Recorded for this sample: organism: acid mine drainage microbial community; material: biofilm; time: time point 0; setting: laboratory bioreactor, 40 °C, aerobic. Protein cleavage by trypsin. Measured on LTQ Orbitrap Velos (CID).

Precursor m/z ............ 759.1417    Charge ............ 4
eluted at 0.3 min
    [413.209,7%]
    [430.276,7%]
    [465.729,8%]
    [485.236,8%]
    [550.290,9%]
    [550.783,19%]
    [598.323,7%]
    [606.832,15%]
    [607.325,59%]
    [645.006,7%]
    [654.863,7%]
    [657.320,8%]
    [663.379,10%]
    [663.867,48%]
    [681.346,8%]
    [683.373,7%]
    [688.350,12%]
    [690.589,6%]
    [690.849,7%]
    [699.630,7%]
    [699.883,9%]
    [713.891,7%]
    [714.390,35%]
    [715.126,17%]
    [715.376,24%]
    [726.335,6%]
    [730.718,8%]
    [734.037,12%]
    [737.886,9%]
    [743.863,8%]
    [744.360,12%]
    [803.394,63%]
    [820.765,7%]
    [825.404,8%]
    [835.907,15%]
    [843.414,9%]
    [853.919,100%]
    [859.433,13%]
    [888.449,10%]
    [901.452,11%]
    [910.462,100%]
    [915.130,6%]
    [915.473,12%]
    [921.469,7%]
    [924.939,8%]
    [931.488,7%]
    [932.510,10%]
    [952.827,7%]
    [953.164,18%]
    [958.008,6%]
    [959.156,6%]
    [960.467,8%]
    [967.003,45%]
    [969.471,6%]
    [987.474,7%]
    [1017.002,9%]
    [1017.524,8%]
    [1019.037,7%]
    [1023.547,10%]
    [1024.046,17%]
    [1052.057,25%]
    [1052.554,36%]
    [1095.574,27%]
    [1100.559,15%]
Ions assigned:
688.350  y12^2+
803.394  y14^2+ +TE
853.919  y15^2+ +T
910.462  y16^2+ +L
967.003  y17^2+ +L
645.006  y17^3+
1023.547  y18^2+ +L
1052.057  y19^2+ +G
1095.574  y20^2+ +S
730.718  y20^3+
657.320  b7
843.414  b9 +SV
987.474  b11 +SG
1100.559  b12 +L
683.373  y6-H2O
743.863  y13-H2O^2+
901.452  y16-H2O^2+
958.008  y17-H2O^2+
726.335  b8-H2O
825.404  b9-H2O
969.471  b11-H2O
744.360  y13-H2O^2+ 13C
1024.046  y18^2+ 13C
1052.554  y19^2+ 13C
Peptide candidates:
1. SALQN(+0.98)AASVSGLLLTTEVMICDIPEKEAK selected as M+1: 0.75
2. SALQ(+0.98)NAASVSGLLLTTEVMICDIPEKEAK selected as M+1: 0.15
Precursor neutral mass: 3032.538 Da (M+1 peak)